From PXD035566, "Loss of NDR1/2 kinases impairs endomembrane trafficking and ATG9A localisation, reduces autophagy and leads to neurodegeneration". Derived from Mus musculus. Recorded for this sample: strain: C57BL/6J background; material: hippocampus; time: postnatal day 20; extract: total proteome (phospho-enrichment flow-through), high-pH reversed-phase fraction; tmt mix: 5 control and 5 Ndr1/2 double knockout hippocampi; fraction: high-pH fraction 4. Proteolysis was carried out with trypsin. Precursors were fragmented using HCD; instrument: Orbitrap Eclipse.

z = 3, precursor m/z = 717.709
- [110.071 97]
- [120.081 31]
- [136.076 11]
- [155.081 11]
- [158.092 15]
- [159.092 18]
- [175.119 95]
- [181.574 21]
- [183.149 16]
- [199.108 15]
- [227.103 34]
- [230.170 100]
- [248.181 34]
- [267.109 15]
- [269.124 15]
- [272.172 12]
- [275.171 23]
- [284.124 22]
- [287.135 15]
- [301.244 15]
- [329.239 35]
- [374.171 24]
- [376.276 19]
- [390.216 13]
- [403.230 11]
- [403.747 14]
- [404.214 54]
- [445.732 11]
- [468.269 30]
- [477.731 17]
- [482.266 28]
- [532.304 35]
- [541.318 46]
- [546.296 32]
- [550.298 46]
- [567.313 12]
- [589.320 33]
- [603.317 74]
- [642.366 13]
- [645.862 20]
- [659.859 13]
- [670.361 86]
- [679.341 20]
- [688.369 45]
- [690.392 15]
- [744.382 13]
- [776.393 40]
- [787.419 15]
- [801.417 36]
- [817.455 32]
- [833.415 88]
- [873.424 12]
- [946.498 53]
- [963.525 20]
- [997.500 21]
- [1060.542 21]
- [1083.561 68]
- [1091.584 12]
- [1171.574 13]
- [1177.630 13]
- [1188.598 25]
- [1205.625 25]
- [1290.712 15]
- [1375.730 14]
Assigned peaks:
| m/z | ion |
|---|---|
| 230.170 | tag ion |
| 175.119 | y1 |
| 833.415 | y7 |
| 603.317 | b7(2+) |
| 946.498 | y8 |
| 550.298 | y4 |
| 688.369 | b9(2+) |
| 776.393 | y6 |
| 801.417 | b11(2+) |
| 532.304 | b2-NH3 |
| 227.103 | int. PE |
| 817.455 | b4-NH3 |
| 546.296 | b6(2+) |
| 120.081 | imm. F |
| 482.266 | b5(2+) |
| 1205.625 | b7 |
| 1188.598 | y10 |
| 374.171 | int. PEF |
| 275.171 | b2(2+) |
| 284.124 | int. GPE |
| 1060.542 | y9 |
| 963.525 | b5 |
| 679.341 | y5 |
| 159.092 | imm. W |
| 287.135 | y2-NH3 |
| 158.092 | y1-NH3 |
| 199.108 | int. PE-CO |
| 1375.730 | b9 |
| 659.859 | b8(2+) |
| 1177.630 | a7 |
| 1171.574 | y10-NH3 |
| 1091.584 | b6 |
| 155.081 | int. GP |
| 403.230 | y3 |
| 136.076 | imm. Y |
Proposed peptides:
1. [+229.1629]-YRWVEQNLGPEFVER (confidence 99%)
Calculated mass: 2150.1112 Da
Intensity explained: 59%
Bonds covered: 10 of 14
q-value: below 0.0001
From protein: 5'(3')-deoxyribonucleotidase, cytosolic type (Nt5c, Q9JM14)
Residues: 115-129
Taxon: Mus musculus
Observed mass: 2150.105 Da
Residues the ladder does not order: Y1-R2, W3-E5, V13-E14